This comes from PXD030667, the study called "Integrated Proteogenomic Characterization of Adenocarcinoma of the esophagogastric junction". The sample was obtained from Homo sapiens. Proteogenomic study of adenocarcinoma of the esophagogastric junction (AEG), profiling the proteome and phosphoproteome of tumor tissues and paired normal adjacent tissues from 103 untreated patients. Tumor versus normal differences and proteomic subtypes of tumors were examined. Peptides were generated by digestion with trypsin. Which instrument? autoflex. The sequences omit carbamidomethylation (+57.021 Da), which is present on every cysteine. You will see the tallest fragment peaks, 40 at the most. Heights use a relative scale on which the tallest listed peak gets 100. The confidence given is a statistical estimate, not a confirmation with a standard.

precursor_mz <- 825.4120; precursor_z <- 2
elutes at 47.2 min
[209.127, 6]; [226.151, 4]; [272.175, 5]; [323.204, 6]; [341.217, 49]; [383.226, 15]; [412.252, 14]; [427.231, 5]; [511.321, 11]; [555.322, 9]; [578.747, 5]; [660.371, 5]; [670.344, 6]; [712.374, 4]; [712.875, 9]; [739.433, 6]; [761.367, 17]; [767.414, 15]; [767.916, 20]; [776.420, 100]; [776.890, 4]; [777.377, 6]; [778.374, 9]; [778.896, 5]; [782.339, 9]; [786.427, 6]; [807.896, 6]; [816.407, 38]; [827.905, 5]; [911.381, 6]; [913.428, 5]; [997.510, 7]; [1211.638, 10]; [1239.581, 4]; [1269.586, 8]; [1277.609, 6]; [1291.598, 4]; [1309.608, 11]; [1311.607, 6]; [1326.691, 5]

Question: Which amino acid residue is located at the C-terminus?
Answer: K (lysine).

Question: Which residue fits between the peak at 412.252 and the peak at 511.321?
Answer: The spacing of 99.069 matches valine (V), whose residue mass is 99.068.

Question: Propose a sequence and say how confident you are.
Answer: KPFS[Phospho]IEEVEVAPPK
How sure: confident, 99%
Competing matches: none in contention

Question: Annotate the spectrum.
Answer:
209.127: b2-NH3
226.151: b2
323.204: y3-H2O
341.217: y3
412.252: y4
511.321: y5
555.322: b5-H3PO4
712.374: y13-H3PO4^2
739.433: y7
761.367: y13^2
776.420: precursor-H3PO4^2
782.339: b6
816.407: precursor-H2O^2
911.381: b7
997.510: y9
1211.638: b11-H3PO4
1277.609: y11
1291.598: b11-H2O
1309.608: b11
1326.691: y12-H3PO4